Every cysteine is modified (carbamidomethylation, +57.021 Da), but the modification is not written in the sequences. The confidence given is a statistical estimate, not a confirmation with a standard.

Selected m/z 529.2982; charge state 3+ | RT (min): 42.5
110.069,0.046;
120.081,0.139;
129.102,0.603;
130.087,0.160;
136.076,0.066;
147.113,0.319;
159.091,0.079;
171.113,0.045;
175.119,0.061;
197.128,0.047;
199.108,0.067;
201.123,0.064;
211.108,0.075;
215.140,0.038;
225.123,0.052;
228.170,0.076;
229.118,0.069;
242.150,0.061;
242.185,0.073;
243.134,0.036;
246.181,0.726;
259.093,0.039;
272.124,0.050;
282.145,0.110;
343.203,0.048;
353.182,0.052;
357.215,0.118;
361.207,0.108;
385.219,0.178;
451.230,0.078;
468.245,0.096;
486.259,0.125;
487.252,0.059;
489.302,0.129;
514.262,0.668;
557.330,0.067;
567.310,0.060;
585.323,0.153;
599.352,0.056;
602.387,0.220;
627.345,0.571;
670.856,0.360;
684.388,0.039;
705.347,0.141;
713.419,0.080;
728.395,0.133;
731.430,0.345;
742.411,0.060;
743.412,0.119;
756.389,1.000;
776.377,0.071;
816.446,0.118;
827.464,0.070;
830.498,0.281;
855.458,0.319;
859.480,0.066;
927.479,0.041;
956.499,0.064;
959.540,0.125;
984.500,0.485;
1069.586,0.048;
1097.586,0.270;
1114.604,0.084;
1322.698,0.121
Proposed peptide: RLDELEVELKDVK [confident, 99%]
Monoisotopic mass: 1584.8723 Da
Mass error: +0.3 ppm
Intensity explained: 78%
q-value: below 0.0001
Source protein: GATA-type domain-containing protein (SMACR_09133, A0A8S8ZCD0)
Observed mass: 1584.873 Da
Residues whose order the peaks leave open: R1-D3
Peaks accounted for:
- y1-H2O, 129.102
- y1-NH3, 130.087
- y1, 147.113
- int. LD-CO, 201.123
- int. EL-CO, 215.140
- int. EL-H2O, 225.123
- y2-H2O, 228.170
- int. LD, 229.118
- int. LK, 242.185
- int. EL, 243.134
- y2, 246.181
- y6-H2O++, 357.215
- y3, 361.207
- b3, 385.219
- int. ELKD, 486.259
- y4, 489.302
- b4, 514.262
- a5, 599.352
- y5, 602.387
- b5, 627.345
- b11++, 670.856
- y6-H2O, 713.419
- a6, 728.395
- y6, 731.430
- b6, 756.389
- a7, 827.464
- y7, 830.498
- b7, 855.458
- a8, 956.499
- y8, 959.540
- b8, 984.500
- a9, 1069.586
- b9, 1097.586
- b11-H2O, 1322.698

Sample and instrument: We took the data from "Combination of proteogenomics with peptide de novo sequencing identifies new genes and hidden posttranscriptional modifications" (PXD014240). The sample was sourced from Sordaria macrospora. The digestion used trypsin.